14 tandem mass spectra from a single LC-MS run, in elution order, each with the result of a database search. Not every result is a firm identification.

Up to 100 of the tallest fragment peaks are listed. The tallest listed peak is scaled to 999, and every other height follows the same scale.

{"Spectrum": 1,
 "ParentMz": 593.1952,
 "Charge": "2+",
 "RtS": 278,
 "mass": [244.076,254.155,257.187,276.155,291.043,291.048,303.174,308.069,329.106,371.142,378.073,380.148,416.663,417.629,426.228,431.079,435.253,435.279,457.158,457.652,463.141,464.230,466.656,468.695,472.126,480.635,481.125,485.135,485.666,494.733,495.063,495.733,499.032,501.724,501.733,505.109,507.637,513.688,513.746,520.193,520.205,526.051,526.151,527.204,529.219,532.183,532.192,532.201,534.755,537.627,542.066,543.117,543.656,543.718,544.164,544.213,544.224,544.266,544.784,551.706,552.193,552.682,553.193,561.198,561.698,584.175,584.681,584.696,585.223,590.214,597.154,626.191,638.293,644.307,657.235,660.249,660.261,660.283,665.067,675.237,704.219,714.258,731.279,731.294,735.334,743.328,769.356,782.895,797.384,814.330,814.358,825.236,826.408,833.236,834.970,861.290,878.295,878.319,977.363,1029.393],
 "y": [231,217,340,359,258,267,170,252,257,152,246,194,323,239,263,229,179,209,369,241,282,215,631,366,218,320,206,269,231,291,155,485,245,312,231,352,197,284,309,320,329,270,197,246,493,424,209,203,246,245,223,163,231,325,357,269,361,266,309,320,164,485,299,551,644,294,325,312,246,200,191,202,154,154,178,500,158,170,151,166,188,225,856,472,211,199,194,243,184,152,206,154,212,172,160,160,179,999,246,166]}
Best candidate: C(cam)M(ox)M(ox)AQY(ph)NR (confidence 0.90)
Elemental formula: C42H69N14O18PS3 | Error: -4.7 ppm | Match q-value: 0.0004 | Residues the ladder does not order: C1-M2, Y6-R8
Fragment assignments: b2-CH4SO 244.076 | b2 308.069 | b4 526.151 | y3 532.192 | precursor-H3PO4(2+) 544.213 | precursor-CH4SO(2+) 561.198 | precursor-CH4SO(2+) isotope 561.698 | precursor-NH3(2+) 584.681 | y4 660.249 | y5-NH3 714.258 | y5 731.294 | y6-CH4SO 814.330 | b6-CH4SO 833.236 | y6-NH3 861.290 | y6 878.319

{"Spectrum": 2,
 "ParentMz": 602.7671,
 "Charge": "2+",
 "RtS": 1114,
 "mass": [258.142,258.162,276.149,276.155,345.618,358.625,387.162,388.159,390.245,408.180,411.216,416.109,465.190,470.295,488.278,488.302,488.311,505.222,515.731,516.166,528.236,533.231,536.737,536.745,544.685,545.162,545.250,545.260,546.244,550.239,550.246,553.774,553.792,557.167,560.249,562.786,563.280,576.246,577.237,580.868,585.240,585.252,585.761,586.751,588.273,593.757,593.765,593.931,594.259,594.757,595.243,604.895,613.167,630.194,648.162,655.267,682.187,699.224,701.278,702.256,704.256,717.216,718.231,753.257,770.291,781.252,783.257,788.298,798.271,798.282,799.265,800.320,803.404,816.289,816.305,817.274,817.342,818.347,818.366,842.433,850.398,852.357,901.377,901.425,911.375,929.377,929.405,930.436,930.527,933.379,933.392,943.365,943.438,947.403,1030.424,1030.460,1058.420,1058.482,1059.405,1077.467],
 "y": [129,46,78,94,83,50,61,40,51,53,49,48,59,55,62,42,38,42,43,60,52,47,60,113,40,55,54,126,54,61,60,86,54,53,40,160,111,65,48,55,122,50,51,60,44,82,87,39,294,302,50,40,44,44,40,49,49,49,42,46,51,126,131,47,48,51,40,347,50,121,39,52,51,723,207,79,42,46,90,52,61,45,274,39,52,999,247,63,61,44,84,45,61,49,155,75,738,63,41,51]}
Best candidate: DRDY(ph)SVLEK (confidence 0.99)
Elemental formula: C48H78N13O21P | Error: +2.0 ppm | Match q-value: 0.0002 | Residues the ladder does not order: none
Fragment assignments: y2-H2O 258.142 | y2 276.155 | b3 387.162 | b7(2+) 465.190 | y4-H2O 470.295 | y4 488.311 | y8-NH3(2+) 536.737 | internal DY(ph)SV 545.162 | y8(2+) 545.250 | precursor-H3PO4(2+) 553.774 | precursor-H2O(2+) 593.757 | precursor-NH3(2+) 594.259 | precursor-NH3(2+) isotope 594.757 | b4-NH3 613.167 | b4 630.194 | b5 717.216 | a6 788.298 | b6-H2O 798.282 | b6-NH3 799.265 | b6 816.289 | y6 818.366 | a7 901.377 | b7-H2O 911.375 | b7 929.377 | y7 933.392 | a8 1030.424 | b8 1058.420

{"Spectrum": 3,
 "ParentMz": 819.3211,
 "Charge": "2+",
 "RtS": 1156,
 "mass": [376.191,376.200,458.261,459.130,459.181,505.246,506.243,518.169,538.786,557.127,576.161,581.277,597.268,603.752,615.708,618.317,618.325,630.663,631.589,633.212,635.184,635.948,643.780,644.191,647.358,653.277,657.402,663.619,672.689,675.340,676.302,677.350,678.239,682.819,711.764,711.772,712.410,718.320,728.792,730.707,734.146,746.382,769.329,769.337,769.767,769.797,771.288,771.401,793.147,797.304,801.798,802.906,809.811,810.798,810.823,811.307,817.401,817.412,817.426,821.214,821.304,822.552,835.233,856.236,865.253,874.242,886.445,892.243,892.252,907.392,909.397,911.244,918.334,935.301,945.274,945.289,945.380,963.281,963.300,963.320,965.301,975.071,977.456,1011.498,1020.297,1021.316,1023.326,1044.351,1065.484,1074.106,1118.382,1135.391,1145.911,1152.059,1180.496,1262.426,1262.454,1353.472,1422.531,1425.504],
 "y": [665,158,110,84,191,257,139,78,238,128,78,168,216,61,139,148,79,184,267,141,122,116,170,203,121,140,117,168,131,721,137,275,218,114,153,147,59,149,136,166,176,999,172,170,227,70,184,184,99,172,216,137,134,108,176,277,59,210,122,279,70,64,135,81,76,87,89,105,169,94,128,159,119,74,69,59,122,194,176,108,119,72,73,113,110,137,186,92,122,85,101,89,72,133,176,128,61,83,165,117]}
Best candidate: SQY(ph)DSC(cam)AAGLESNR (confidence 0.98)
Elemental formula: C61H97N20O29PS | Error: +5.4 ppm | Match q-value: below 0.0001 | Residues the ladder does not order: S1-Q2, D4-S5, S12-R14
Fragment assignments: y3 376.191 | b3 459.130 | y4 505.246 | b4-NH3 557.127 | y5 618.317 | y6 675.340 | y12(2+) 711.772 | y7 746.382 | precursor-NH3(2+) 810.798 | y8 817.412 | b6 821.214 | b7-H2O 874.242 | b7 892.252 | b8-H2O 945.274 | b8 963.300 | y9 977.456 | b9 1020.297 | b11 1262.426 | y12 1422.531

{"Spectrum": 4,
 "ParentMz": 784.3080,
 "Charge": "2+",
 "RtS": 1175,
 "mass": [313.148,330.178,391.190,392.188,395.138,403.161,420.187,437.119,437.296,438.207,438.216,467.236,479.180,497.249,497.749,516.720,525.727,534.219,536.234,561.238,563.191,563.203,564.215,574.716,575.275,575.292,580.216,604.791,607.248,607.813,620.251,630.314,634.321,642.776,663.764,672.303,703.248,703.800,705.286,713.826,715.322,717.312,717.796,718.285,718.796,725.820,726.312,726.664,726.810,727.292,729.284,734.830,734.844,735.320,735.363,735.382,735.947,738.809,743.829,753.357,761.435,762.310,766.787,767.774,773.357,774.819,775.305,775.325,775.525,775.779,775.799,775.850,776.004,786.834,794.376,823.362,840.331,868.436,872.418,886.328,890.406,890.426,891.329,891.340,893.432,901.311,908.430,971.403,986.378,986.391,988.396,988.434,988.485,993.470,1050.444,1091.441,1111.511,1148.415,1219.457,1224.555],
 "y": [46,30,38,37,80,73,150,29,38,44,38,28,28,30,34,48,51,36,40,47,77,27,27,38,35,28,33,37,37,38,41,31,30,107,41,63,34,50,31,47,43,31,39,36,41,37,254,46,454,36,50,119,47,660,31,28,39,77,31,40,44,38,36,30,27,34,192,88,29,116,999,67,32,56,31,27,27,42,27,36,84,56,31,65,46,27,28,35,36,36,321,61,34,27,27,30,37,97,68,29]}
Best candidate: QGYAC(cam)PYYHNS(ph)K (confidence 0.99)
Elemental formula: C66H91N18O23PS | Error: +3.3 ppm | Residues the ladder does not order: Q1-Y3, Y8-K12
Fragment assignments: y3-H3PO4 330.178 | internal YAC(cam) 395.138 | b4-NH3 403.161 | b4 420.187 | y4-H3PO4 467.236 | y8-H3PO4(2+) 525.727 | y9-H3PO4(2+) 561.238 | b5-NH3 563.191 | y8(2+) 574.716 | b5 580.216 | y10-H3PO4(2+) 642.776 | precursor-H3PO4(2+) 735.320 | precursor-H2O(2+) 775.305 | precursor-NH3(2+) 775.799 | b7 840.331 | y7-H3PO4 890.406 | y6 891.340 | b8-NH3 986.378 | y7 988.396 | y8-H3PO4 1050.444 | y8 1148.415 | y9 1219.457

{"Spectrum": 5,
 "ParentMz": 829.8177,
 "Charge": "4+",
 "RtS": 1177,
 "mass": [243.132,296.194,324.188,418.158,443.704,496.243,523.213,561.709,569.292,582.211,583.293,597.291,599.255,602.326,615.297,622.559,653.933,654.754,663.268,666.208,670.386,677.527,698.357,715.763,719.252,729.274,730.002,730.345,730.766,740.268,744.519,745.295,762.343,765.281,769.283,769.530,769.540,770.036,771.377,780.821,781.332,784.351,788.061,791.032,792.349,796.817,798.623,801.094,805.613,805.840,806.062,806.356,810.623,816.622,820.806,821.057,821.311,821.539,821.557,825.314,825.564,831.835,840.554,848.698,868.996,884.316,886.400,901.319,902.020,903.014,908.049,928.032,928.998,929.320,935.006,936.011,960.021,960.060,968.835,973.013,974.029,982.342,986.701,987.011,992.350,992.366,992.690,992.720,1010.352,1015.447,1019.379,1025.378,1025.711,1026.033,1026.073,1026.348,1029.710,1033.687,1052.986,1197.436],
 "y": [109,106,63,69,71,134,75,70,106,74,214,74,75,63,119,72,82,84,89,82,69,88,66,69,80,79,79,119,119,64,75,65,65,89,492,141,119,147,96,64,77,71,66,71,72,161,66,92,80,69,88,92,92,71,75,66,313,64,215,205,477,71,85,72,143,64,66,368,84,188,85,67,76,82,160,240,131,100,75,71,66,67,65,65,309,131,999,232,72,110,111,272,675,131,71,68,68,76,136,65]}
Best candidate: ELVGDTGS(ph)QEGDHEPS(ph)GSETEEDTSSSPHR (confidence 0.20); ELVGDTGS(ph)QEGDHEPSGS(ph)ETEEDTSSSPHR (confidence 0.20); ELVGDTGSQEGDHEPS(ph)GS(ph)ETEEDTSSSPHR (confidence 0.20); ELVGDTGS(ph)QEGDHEPSGSET(ph)EEDTSSSPHR (confidence 0.05)
These differ only in where the modification sits.
Fragment assignments for the leading candidate: b2 243.132 | b3-H2O 324.188 | y8(2+) 443.704 | b5-H2O 496.243 | y5 583.293 | b6-H2O 597.291 | b6 615.297 | y27(4+) 744.519 | y28(4+) 769.283 | y28(4+) isotope 769.530 | y28(4+) isotope 769.540 | y7 771.377 | b8-H2O 821.311 | precursor-H2O(4+) 825.314 | precursor-NH3(4+) 825.564 | y8 886.400 | y24(3+) 901.319 | y25(3+) 935.006 | y27(3+) 992.350 | y27(3+) isotope 992.690 | y9 1015.447 | y28(3+) 1025.378 | y28(3+) isotope 1025.711

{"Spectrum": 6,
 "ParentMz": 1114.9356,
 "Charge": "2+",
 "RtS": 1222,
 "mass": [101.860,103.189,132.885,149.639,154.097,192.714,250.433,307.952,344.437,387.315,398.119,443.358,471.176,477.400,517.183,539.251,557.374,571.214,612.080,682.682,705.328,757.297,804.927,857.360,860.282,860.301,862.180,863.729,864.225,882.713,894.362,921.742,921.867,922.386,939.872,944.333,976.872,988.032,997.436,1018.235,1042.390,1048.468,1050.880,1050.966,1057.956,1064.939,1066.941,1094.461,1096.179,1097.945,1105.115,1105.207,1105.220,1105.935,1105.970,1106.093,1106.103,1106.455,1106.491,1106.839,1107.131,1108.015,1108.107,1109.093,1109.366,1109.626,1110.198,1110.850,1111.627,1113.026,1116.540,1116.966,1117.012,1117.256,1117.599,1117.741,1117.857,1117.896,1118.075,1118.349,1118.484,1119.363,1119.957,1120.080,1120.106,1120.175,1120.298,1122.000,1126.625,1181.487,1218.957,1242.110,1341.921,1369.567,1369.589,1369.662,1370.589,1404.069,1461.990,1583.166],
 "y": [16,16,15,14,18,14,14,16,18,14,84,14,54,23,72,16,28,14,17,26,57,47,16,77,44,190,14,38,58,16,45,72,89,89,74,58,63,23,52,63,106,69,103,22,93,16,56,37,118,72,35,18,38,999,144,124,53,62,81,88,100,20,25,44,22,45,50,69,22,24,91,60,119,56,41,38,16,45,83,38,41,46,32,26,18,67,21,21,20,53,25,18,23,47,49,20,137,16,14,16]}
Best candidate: EEEEPMDTSSVTHTEHY(ph)K (confidence 0.90)
Elemental formula: C89H134N23O40PS | Error: -2.3 ppm | Residues the ladder does not order: P5-D7, T8-S9, V11-T12, T14-K18
Fragment assignments: b4 517.183 | y5 757.297 | b7 860.301 | y6 894.362 | y8 1094.461 | precursor-H2O(2+) 1105.935 | precursor-NH3(2+) 1106.455 | y9 1181.487 | y11 1369.589

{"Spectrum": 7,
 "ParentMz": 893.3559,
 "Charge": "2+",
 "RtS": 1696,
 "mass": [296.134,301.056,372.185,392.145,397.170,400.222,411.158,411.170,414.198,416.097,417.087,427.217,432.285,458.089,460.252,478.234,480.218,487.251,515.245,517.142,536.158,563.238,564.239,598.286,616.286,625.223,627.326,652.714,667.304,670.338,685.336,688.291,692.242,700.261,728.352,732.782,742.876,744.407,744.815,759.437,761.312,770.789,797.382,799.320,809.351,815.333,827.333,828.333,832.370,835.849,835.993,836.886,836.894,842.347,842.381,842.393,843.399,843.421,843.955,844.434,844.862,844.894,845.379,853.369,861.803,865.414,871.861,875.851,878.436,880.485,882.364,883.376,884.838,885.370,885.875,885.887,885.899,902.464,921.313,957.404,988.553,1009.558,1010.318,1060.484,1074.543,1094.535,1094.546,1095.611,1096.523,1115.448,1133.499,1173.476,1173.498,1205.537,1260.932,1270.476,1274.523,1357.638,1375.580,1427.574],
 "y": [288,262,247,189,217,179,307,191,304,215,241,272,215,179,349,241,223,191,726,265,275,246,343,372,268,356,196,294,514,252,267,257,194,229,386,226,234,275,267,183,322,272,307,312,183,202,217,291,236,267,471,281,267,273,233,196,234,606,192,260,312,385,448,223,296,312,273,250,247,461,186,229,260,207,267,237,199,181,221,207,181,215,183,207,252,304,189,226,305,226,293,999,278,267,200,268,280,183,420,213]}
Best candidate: GY(ph)DFESETDTETIAK (confidence 0.70); GYDFES(ph)ETDTETIAK (confidence 0.20)
These differ only in where the modification sits.
Fragment assignments for the leading candidate: b2 301.056 | y4 432.285 | y8 878.436 | precursor-NH3(2+) 884.838 | y10 1094.535 | y11-H2O 1205.537

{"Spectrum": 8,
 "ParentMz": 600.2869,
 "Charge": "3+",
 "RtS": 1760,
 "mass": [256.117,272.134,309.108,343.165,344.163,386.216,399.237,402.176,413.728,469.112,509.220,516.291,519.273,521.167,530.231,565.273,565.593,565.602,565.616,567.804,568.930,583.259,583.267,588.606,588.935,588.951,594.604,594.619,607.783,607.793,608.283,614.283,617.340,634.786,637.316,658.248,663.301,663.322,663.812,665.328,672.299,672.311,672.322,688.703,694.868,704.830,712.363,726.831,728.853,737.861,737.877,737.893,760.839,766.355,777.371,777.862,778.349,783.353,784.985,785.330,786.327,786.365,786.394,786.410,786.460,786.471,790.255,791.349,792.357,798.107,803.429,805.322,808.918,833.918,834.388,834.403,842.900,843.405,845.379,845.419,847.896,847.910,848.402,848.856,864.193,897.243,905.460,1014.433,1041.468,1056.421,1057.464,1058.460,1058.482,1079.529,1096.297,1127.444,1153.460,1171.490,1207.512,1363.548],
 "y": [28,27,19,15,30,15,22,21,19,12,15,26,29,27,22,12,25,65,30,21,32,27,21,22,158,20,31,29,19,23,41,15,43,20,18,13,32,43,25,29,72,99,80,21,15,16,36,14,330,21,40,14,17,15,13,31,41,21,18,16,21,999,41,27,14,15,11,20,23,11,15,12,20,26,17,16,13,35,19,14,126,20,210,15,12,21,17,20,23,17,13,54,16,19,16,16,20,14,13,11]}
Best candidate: NLDIERPTY(ph)TNLNR (confidence 0.99)
Elemental formula: C73H120N23O28P | Error: -1.2 ppm | Residues the ladder does not order: P7-Y9, N11-R14
Fragment assignments: y2-NH3 272.134 | b3 343.165 | internal IER 399.237 | y4 516.291 | b9-NH3(2+) 583.259 | precursor-NH3(3+) 594.619 | y9(2+) 607.783 | y5 617.340 | y10-H2O(2+) 663.301 | y10(2+) 672.311 | y11(2+) 728.853 | y12-H2O(2+) 777.371 | y12-NH3(2+) 777.862 | y12(2+) 786.365 | y13-NH3(2+) 834.388 | y13(2+) 842.900 | y8 1058.460

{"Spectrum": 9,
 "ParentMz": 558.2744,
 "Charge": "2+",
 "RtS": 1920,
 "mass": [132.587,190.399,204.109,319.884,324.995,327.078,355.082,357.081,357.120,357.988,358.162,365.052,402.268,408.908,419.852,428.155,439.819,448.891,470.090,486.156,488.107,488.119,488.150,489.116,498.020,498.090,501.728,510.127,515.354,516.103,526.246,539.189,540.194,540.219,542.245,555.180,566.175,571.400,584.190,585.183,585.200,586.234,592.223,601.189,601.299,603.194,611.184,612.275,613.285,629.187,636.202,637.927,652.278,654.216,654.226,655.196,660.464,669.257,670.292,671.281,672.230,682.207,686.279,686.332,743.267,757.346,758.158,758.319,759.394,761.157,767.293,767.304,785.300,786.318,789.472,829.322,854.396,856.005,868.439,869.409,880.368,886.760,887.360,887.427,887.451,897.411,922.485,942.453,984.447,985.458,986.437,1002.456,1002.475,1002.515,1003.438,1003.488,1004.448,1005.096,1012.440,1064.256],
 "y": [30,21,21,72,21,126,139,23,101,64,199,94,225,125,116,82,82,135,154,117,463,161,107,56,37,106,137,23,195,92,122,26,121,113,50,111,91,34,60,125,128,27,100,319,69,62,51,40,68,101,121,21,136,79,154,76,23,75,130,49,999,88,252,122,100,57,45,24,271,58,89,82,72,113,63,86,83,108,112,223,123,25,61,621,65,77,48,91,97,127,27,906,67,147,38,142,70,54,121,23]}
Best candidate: LDEY(ph)IAIAK (confidence 0.98)
Elemental formula: C48H79N10O18P | Error: +2.8 ppm | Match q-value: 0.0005 | Residues the ladder does not order: I7-K9
Fragment assignments: b3 358.162 | y4 402.268 | internal Y(ph)IA 428.155 | internal DEY(ph) 488.107 | y8(2+) 501.728 | y5 515.354 | b4 601.189 | b6-H2O 767.304 | b6 785.300 | y7-H2O 869.409 | b7-H2O 880.368 | y7 887.427 | y8-H2O 984.447 | y8 1002.456

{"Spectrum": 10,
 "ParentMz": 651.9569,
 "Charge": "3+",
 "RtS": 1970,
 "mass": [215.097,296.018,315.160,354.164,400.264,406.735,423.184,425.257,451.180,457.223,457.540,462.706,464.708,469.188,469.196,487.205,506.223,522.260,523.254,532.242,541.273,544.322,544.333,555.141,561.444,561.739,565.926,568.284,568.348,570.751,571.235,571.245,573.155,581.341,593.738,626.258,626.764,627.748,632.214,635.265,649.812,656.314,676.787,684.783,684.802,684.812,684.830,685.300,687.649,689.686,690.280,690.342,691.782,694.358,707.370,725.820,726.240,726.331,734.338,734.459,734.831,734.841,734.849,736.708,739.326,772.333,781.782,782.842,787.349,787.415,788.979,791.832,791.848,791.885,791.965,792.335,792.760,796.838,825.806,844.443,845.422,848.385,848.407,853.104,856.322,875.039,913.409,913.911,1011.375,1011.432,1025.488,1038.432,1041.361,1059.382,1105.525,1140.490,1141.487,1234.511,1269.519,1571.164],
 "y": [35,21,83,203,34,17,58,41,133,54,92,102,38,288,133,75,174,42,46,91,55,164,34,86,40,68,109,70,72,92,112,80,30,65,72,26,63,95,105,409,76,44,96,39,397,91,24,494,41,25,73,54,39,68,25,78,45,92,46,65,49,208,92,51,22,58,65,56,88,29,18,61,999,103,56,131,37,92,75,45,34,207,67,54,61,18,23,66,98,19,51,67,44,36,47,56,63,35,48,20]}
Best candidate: EELDVVEESHY(ph)IQQR (confidence 0.99)
Elemental formula: C80H125N22O33P | Error: -1.4 ppm | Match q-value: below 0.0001 | Residues the ladder does not order: I12-R15
Fragment assignments: b3-H2O 354.164 | y6(2+) 462.706 | b4-H2O 469.196 | b4 487.205 | y7(2+) 506.223 | y4 544.322 | y8-H2O(2+) 561.739 | y13(3+) 565.926 | y8(2+) 570.751 | y9-H2O(2+) 626.258 | y9-NH3(2+) 626.764 | y9(2+) 635.265 | y10(2+) 684.802 | y10(2+) isotope 685.300 | y11-NH3(2+) 725.820 | y11(2+) 734.338 | y12-H2O(2+) 782.842 | y5 787.349 | y12(2+) 791.848 | y13(2+) 848.385 | y7 1011.432 | y8 1140.490 | y8 isotope 1141.487 | y9 1269.519

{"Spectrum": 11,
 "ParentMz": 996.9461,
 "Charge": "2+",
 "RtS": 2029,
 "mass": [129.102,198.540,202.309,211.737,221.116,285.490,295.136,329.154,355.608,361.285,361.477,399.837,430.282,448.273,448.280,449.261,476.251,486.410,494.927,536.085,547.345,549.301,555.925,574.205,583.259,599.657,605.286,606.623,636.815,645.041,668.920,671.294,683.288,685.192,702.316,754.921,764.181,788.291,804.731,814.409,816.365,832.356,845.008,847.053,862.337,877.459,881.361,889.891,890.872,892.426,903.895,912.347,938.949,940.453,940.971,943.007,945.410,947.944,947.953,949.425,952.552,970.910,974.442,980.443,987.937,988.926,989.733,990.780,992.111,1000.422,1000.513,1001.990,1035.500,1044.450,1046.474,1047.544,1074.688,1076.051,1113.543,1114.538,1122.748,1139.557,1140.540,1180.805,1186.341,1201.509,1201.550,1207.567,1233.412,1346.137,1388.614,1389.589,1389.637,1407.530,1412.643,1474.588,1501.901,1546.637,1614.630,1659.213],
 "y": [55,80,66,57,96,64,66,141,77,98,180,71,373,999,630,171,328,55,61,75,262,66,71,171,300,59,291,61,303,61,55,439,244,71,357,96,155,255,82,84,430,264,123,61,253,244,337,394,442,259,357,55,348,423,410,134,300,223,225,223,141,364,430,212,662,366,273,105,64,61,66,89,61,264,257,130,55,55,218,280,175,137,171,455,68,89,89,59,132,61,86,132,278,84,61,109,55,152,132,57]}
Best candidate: TLNFEDQTS(ph)TDNVSITK (confidence 0.90)
Elemental formula: C80H130N21O36P | Error: +2.6 ppm | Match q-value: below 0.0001 | Residues the ladder does not order: T1-L2, N3-F4, D6-T8, T10-N12, S14-K17
Fragment assignments: y1-H2O 129.102 | y4 448.273 | b4 476.251 | y5 547.345 | b5 605.286 | b6-H2O 702.316 | y8 877.459 | y15-NH3(2+) 881.361 | y15(2+) 889.891 | precursor-H3PO4(2+) 947.953 | b8 949.425 | precursor-H2O(2+) 987.937 | y9 1044.450 | y10-H3PO4 1047.544 | y12 1388.614 | b14-H2O 1614.630

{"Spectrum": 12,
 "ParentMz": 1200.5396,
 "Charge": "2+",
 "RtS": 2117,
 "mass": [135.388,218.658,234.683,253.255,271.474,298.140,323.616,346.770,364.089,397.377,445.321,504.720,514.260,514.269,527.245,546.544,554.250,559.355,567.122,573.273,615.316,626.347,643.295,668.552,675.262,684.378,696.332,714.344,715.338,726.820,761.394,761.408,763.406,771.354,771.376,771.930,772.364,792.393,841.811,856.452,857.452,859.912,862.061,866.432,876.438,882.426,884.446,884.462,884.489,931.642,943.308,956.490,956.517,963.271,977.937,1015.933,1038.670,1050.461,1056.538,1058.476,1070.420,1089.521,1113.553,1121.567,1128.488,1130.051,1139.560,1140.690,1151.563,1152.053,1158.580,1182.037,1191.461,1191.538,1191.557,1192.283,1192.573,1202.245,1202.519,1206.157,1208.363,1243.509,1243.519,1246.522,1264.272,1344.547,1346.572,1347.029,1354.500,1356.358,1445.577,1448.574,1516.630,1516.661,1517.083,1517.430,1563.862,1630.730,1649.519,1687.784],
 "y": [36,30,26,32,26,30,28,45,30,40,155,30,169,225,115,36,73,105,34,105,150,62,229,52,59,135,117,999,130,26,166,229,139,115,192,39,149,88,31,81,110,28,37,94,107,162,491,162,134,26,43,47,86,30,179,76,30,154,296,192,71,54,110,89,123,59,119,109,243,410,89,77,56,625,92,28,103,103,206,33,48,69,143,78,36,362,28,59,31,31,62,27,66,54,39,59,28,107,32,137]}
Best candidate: AAAASAAEAGIATTGT(ph)EDSDDALLK (confidence 0.98)
Elemental formula: C95H159N26O44P | Error: -3.9 ppm | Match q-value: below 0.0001 | Residues the ladder does not order: S5-A7, G15-E17, S19-D20, D21-K25
Fragment assignments: b7 514.260 | y5 559.355 | b8 643.295 | b9-H2O 696.332 | b9 714.344 | y7 761.408 | b10 771.354 | a11 856.452 | b11-H2O 866.432 | y8 876.438 | b11 884.446 | b13 1056.538 | y21(2+) 1058.476 | b14-H2O 1139.560 | precursor-H3PO4(2+) 1151.563 | precursor-H2O(2+) 1191.538 | y11 1243.509 | y12 1344.547 | y13 1445.577 | y14 1516.630

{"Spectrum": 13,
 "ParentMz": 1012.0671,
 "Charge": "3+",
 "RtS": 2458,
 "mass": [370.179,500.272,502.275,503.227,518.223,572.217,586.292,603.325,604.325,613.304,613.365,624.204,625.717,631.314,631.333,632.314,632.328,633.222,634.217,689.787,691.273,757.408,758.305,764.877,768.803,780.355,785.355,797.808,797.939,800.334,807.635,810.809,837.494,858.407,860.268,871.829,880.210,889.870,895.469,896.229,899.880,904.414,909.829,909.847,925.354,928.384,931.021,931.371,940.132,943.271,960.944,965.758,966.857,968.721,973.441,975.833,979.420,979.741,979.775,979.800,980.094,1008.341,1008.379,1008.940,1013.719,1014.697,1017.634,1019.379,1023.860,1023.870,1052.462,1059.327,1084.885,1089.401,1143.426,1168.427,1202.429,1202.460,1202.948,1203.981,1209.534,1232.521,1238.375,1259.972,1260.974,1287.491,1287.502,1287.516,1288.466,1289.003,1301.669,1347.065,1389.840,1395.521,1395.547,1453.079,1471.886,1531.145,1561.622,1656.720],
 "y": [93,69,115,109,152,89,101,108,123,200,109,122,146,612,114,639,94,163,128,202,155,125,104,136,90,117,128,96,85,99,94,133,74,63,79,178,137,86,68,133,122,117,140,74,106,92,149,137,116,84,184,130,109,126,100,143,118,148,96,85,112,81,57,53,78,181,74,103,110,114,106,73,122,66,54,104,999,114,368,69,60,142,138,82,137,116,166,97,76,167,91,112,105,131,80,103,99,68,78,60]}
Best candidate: MLESGLPEMNDPY(ph)VLS(ph)PEDDDDHQK (confidence 0.90)
Elemental formula: C121H186N30O53P2S2 | Error: +3.2 ppm | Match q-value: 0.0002 | Residues the ladder does not order: M1-L2, E3-S4, P7-E8, D11-L15, S16-K25
Fragment assignments: b5 518.223 | b6-H2O 613.304 | y10-H2O(2+) 624.204 | b6 631.314 | y10(2+) 633.222 | y15(2+) 966.857 | precursor-H3PO4(3+) 979.420 | y16(2+) 1023.870 | y17(2+) 1089.401 | y19(2+) 1202.429 | y21(2+) 1287.491 | y23(2+) 1395.521 | b24-H3PO4(2+) 1395.547

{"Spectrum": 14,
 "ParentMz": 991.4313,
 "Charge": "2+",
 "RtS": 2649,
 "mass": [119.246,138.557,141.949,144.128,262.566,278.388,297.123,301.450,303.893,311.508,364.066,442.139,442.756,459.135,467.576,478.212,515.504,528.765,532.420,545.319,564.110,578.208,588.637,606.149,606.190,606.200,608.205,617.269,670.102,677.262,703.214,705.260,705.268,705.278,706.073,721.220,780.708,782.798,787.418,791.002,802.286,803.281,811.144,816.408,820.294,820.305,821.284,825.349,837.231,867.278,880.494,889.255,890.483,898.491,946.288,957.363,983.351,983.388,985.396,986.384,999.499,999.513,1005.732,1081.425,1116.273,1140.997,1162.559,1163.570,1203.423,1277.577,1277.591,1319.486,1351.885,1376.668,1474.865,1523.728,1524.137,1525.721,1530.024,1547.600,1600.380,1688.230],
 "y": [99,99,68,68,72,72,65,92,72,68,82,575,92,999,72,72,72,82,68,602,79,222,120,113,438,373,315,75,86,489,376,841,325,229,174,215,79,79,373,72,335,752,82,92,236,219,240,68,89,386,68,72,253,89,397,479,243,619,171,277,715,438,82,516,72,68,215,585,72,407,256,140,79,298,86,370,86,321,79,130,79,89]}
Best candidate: SGY(ph)AFVDYPDQNWAIR (confidence 0.90)
Elemental formula: C88H121N22O29P | Error: +3.7 ppm | Residues the ladder does not order: S1-A4, P9-D10, Q11-N12, W13-R16
Fragment assignments: b4 459.135 | y4 545.319 | b5 606.200 | b6 705.268 | y6 787.418 | b7-H2O 802.286 | b7 820.294 | b8 983.351 | y8 999.499 | y9 1162.559 | y10 1277.591 | y11 1376.668 | y12 1523.728

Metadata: Organism(s): Homo sapiens. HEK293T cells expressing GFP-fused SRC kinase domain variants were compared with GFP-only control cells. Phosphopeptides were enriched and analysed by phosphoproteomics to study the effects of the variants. Sample details: strain: HEK293T; material: cell lysate; extract: TiO2 phosphopeptide enrichment. Cleaved with trypsin.